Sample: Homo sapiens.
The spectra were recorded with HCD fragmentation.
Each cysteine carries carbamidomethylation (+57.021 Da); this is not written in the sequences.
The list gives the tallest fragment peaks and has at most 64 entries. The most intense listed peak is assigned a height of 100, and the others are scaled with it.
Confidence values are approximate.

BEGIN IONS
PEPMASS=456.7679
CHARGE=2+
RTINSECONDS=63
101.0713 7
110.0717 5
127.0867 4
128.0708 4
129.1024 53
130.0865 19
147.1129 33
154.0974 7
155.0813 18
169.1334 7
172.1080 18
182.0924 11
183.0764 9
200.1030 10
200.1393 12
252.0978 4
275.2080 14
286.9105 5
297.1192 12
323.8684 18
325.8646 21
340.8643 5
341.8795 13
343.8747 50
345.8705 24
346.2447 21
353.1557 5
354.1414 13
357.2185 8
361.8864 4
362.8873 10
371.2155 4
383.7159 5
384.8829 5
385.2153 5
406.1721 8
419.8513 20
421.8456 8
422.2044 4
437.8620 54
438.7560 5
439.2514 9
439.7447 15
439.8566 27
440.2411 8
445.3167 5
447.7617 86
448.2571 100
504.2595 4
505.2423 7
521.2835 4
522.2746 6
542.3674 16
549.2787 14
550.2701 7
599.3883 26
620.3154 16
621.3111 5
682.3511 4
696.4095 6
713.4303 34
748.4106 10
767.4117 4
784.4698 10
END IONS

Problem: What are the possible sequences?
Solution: QANGPVAKK
Estimated probability: 0.99

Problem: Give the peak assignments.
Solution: 448.26 is parent-NH3++, 447.76 is parent-H2O++, 129.10 is y(1)-H2O, 713.43 is y(7), 147.11 is y(1), 599.39 is y(6), 346.24 is y(3), 130.09 is y(1)-NH3, 155.08 is internal GP, 172.11 is a(2), 542.37 is y(5), 620.32 is b(7)-H2O, 549.28 is b(6)-H2O, 275.21 is y(2), 354.14 is b(4)-NH3, 200.14 is internal AK, 297.12 is b(3)-NH3, 182.09 is b(2)-H2O, 784.47 is y(8), 748.41 is b(8)-H2O, 200.10 is b(2), 183.08 is b(2)-NH3, 357.22 is y(7)++, 101.07 is a(1), 696.41 is y(7)-NH3, 353.16 is b(4)-H2O, 445.32 is y(4), 383.72 is b(8)++, 127.09 is internal GP-CO